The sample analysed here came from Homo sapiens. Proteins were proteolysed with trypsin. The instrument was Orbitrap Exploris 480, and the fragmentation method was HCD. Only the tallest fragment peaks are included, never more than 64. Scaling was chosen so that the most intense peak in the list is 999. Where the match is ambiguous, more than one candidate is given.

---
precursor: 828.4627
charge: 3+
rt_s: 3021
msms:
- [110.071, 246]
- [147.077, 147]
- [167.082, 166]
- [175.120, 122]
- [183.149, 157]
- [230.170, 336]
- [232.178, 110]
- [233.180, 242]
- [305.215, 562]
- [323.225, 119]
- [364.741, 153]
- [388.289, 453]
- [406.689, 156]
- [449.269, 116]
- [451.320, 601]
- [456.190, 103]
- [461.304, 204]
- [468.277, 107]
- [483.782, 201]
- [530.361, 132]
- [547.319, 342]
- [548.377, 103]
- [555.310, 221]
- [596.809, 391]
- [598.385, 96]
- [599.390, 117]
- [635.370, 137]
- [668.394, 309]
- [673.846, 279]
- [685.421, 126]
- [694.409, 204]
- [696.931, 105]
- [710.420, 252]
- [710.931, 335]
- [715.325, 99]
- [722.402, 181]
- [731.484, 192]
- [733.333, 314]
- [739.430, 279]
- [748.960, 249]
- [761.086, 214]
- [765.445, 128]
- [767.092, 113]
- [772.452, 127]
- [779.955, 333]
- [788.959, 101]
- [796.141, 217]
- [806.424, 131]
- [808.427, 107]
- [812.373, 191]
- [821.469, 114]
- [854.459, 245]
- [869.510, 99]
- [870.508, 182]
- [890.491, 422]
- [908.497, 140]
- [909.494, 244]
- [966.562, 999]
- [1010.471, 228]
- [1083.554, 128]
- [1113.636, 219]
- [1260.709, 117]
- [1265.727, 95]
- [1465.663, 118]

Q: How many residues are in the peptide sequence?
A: Length: 15 residues.

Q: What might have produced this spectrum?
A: [TMTpro]-GSVSSVS[Phospho]PK[TMTpro]PPSSFK[TMTpro] (prob. 0.99)

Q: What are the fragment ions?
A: 451.320 is y1, 598.385 is y2, 685.421 is y3, 772.452 is y4, 869.510 is y5, 966.562 is y6, 483.782 is y6 2+, 449.269 is b2, 635.370 is b4, 722.402 is b5, 821.469 is b6, 668.394 is y3-NH3, 890.491 is b7-H3PO4, 710.420 is b9-H3PO4 2+, 694.409 is a5, 305.215 is whole tag

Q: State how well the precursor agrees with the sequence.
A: Compared with the calculated m/z (828.4624), the error amounts to +0.3 ppm.

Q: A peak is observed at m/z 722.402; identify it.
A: At m/z 722.402: b5, corresponding to the first 5 residues (GSVSS), charge 1+.